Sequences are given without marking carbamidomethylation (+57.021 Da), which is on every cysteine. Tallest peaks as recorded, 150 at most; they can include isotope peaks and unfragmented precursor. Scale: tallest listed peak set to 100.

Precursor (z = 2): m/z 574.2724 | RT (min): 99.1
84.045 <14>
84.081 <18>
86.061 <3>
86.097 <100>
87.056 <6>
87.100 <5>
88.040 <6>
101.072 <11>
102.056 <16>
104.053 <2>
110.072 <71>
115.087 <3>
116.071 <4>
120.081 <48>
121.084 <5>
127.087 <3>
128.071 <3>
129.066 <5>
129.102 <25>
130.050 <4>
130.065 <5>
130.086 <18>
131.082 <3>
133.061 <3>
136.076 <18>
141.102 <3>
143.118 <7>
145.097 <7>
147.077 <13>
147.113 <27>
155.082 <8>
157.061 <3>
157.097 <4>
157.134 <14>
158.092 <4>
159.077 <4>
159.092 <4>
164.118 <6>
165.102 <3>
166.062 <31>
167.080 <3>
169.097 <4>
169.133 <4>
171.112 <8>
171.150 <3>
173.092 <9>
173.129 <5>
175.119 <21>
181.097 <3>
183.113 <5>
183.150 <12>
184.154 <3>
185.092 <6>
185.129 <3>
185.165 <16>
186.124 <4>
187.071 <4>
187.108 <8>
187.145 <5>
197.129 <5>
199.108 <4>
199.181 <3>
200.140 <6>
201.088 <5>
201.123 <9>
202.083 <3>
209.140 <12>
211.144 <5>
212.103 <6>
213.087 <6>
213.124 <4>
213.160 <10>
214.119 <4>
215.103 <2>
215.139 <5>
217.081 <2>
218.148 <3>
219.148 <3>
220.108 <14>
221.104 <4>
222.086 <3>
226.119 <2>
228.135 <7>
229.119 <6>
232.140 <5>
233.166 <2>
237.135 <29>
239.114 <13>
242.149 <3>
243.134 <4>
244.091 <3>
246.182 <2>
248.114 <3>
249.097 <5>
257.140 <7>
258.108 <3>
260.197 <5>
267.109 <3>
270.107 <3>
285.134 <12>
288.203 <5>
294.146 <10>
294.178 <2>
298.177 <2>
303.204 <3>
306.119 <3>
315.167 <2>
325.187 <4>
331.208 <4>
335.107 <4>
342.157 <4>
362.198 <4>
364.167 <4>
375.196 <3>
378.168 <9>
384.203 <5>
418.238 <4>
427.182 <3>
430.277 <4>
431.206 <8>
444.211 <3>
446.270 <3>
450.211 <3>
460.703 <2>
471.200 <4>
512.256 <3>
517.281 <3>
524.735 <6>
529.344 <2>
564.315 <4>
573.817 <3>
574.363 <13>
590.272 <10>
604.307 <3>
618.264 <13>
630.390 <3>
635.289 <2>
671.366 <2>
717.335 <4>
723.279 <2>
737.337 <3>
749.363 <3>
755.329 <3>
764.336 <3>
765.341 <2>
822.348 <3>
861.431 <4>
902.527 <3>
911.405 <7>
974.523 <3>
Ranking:
  VHFEGFHFQ, probability 70%
  another sequence or form, probability 30%
Peak annotations:
147.077: y1
294.146: y2
431.206: y3
635.289: y5
764.336: y6
911.405: y7
524.735: y8++
237.135: b2
384.203: b3
717.335: b6
129.066: y1-H2O
130.050: y1-NH3
618.264: y5-NH3
209.140: a2
342.157: int GFH
471.200: int HFEG
84.045: immonium E-H2O
101.072: immonium Q
102.056: immonium E
110.072: immonium H
120.081: immonium F
121.084: immonium F isotope
765.341: y6 isotope

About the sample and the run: The study's record names Caenorhabditis elegans and Homo sapiens. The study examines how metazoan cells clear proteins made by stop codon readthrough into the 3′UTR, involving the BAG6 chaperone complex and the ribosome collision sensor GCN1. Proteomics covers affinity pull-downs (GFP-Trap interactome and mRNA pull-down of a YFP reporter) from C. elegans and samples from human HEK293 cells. Peptides were generated by digestion with trypsin. Mass spectrometer: Q Exactive HF. Fragmentation method: HCD.